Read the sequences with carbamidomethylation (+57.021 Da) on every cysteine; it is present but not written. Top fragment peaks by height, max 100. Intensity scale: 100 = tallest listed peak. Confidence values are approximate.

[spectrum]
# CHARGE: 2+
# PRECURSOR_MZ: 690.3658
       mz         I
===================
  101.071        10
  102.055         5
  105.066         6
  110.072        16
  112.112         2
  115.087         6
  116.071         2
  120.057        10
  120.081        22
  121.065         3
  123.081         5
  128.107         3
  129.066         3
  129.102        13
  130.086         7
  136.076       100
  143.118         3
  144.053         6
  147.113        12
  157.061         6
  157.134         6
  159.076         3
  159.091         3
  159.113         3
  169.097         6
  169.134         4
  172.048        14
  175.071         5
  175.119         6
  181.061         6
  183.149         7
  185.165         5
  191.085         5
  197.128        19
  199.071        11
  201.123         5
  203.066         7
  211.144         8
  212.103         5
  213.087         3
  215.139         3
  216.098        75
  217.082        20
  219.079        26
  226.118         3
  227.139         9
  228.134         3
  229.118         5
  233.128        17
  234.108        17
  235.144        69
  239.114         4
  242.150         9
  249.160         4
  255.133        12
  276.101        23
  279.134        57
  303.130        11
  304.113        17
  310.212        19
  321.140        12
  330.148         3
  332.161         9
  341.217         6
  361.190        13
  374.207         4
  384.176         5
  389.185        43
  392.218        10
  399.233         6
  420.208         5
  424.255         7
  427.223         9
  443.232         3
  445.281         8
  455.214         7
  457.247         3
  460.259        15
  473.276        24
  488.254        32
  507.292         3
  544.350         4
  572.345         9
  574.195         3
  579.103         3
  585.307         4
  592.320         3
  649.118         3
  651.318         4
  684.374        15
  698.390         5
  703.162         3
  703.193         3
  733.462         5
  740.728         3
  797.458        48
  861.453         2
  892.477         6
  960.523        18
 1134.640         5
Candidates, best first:
1. M[Oxidation]AGLVPVLYVSQS (confidence 99%)
PTMs: oxidation on M1
Monoisotopic mass: 1378.7166 Da
Intensity explained: 54%
Bonds covered: 10 of 12
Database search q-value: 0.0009
Explained peaks: y2 (234.108) | y3 (321.140) | y4 (420.208) | y8 (892.477) | b2 (219.079) | b3 (276.101) | b4 (389.185) | b5 (488.254) | b6 (585.307) | b7 (684.374) | b8 (797.458) | b9 (960.523) | y2-H2O (216.098) | y2-NH3 (217.082) | y3-H2O (303.130) | y3-NH3 (304.113) | b3-CH4SO (212.103) | b5-CH4SO (424.255) | b8-CH4SO (733.462) | a2 (191.085) | a4 (361.190) | a5 (460.259) | AG internal (129.066) | VP-CO internal (169.134) | VP internal (197.128) | AGL internal (242.150) | LVP internal (310.212) | AGLV internal (341.217) | PVLY internal (473.276) | PVLYV internal (572.345) | imm Q (101.071) | imm Y (136.076)

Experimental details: Origin (species): Nicotiana benthamiana. Protein cleavage by trypsin. Charge deconvolution was applied to those fragments whose charge was readable.